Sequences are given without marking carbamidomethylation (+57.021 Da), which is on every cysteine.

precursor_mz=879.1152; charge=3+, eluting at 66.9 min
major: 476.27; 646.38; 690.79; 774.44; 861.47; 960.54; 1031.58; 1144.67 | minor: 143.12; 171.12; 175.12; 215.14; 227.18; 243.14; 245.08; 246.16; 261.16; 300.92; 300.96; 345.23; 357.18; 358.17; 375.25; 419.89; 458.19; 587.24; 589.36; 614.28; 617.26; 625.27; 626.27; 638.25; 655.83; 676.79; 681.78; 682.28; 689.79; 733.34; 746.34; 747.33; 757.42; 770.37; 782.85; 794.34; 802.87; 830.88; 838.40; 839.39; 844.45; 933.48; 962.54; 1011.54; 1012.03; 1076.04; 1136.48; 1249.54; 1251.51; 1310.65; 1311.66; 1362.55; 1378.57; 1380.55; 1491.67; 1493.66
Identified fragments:
* 861.47 = y8+
* 1031.58 = y10+
* 960.54 = y9+
* 646.38 = y6+
* 774.44 = y7+
* 1144.67 = y11+
* 476.27 = y4+
* 246.16 = y2+
* 345.23 = y3+
* 175.12 = y1+
* 589.36 = y5+
* 243.14 = b2+
* 215.14 = a2+
* 614.28 = b5+
* 1378.57 = b12+
* 245.08 = internal-DE
* 1011.54 = y19++
* 171.12 = internal-AV
* 770.37 = b7+
* 358.17 = internal-IDE
* 357.18 = b3+
* 757.42 = y7-NH3+
* 143.12 = internal-AV-CO
* 844.45 = y8-NH3+
* 1491.67 = b13+
* 1249.54 = b11+
* 1076.04 = y20++
* 227.18 = internal-IL
* 933.48 = y17++
Call: IENQEGVDNIDEILAVSQGLMVAR plus a sodium ion in place of a proton (+21.982 Da), site not determined [fairly confident, 90%]
Source protein: Pyruvate kinase (pyk, A0A1D2LXA8)
Residues: 222-245
Protein's organism: Brochothrix thermosphacta

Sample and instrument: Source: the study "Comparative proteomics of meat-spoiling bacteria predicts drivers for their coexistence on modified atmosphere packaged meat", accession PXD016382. Conditions of this sample: material: bacterial cells; medium: meat simulation medium; time: exponential growth phase. The peptides come from proteins digested with trypsin. MS/MS on Q Exactive HF-X, fragmentation by HCD.